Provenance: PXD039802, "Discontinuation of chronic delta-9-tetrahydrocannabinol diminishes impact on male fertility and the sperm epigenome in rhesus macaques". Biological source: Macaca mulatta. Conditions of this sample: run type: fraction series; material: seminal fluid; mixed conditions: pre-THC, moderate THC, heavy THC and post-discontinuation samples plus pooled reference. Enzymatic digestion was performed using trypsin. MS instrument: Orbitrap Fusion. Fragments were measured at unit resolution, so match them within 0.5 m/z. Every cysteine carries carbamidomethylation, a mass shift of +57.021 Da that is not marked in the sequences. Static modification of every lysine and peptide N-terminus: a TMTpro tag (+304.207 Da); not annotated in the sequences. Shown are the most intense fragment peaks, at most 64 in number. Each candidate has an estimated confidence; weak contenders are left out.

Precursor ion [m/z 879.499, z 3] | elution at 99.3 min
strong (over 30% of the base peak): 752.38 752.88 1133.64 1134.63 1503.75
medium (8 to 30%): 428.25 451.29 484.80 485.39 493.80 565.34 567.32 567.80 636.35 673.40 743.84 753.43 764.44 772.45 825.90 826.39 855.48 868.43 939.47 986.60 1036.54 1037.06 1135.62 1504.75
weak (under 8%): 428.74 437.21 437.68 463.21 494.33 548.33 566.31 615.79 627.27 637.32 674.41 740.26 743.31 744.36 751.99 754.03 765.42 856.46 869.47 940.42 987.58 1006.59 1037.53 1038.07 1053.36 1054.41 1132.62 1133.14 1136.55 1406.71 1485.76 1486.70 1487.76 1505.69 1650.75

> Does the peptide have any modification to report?
The answer is no.

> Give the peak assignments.
451.29 [y1 +K] | 565.34 [y2 +N] | 636.35 [y3 +A] | 764.44 [y4 +Q] | 1006.59 [y6 +EL] | 1135.62 [y7 +E] | 1406.71 [y10 +PSS] | 1503.75 [y11 +P] | 752.38 [y11^2] | 1650.75 [y12 +F] | 825.90 [y12^2] | 463.21 [b2 +AS] | 673.40 [b4 +PL] | 772.45 [b5 +V] | 986.60 [b7 +TL] | 493.80 [b7^2] | 1133.64 [b8 +F] | 567.32 [b8^2] | 615.79 [b9^2 +P] | 1037.06 [b17^2] | 548.33 [y2-NH3] | 1485.76 [y11-H2O] | 1486.70 [y11-NH3] | 855.48 [b6-H2O] | 743.84 [y11-NH3^2 or y11-H2O^2] | 566.31 [y2+i] | 637.32 [y3+i] | 674.41 [b4+i] | 765.42 [y4+i] | 856.46 [b6-H2O+i] | 987.58 [b7+i] | 1134.63 [b8+i] | 1136.55 [y7+i] | 1487.76 [y11-NH3+i] | 1504.75 [y11+i]

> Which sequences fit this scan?
ASPLVTLFPPSSEELQANK
P(correct): 0.99

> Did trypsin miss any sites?
The peptide contains none.